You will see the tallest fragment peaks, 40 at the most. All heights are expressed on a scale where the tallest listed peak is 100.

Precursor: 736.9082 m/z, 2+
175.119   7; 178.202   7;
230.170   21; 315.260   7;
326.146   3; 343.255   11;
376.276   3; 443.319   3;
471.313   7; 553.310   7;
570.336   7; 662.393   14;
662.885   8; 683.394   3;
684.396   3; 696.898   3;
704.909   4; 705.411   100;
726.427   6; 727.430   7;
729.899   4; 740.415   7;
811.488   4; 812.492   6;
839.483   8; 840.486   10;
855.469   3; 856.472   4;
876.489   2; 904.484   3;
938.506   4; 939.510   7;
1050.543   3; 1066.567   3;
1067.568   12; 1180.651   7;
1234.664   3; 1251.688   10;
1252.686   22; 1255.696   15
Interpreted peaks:
ion	m/z
y1+	175.119
y5+	570.336
y7+	726.427
y8+	855.469
b1+	343.255
b2+	471.313
y5-NH3+	553.310
y9-CH4SO+	938.506
y10-CH4SO+	1066.567
b4-CH4SO+	683.394
b5-CH4SO+	740.415
b6-CH4SO+	839.483
a1+	315.260
a2+	443.319
prec-CH4SO++	704.909
whole tag	230.170
Peptide call: [TMT6plex]-LQM[Oxidation]EGVPLGQR 0.99
Modifications: a TMT 6/10/11-plex tag on the N-terminus and oxidation on M3 | Formula: C60[13C]4H110N17[15N]O19S | Calculated mass: 1471.8020 Da | Cleavages seen: 6 of 10 | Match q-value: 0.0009 | Measured neutral mass: 1471.802 Da | Residues the ladder does not order: G5-V6, P7-Q10

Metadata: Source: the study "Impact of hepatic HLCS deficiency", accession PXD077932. The sample comes from Mus musculus. The sample: run type: fraction series; material: liver; genotype: Hlcs floxed; time: 24 h fasted; tmt mix: eGFP-injected control and iCre-injected Hlcs liver knockout; fraction: 14. Digest: trypsin. MS2 spectra: HCD, acquired on Orbitrap Fusion Lumos.